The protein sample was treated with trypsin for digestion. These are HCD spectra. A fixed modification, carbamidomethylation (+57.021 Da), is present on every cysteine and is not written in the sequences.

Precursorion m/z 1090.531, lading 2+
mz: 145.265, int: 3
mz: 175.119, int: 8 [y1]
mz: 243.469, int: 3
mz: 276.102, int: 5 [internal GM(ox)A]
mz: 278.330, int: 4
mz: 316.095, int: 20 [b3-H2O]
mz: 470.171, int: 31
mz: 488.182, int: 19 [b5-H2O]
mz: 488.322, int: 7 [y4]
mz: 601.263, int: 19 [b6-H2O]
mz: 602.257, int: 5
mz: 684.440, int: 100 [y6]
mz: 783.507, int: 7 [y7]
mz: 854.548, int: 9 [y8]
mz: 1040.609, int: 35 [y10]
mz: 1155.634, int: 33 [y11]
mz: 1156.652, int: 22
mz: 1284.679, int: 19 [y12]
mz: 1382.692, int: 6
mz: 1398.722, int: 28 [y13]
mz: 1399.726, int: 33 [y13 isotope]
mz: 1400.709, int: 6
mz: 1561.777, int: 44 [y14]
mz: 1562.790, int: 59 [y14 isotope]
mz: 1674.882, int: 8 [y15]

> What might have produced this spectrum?
EGM(ox)ATIYNEN(deam)GEAVPVTVLR 99%

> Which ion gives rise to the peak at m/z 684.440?
m/z 684.440: y6, the last 6 residues (PVTVLR), charge 1+.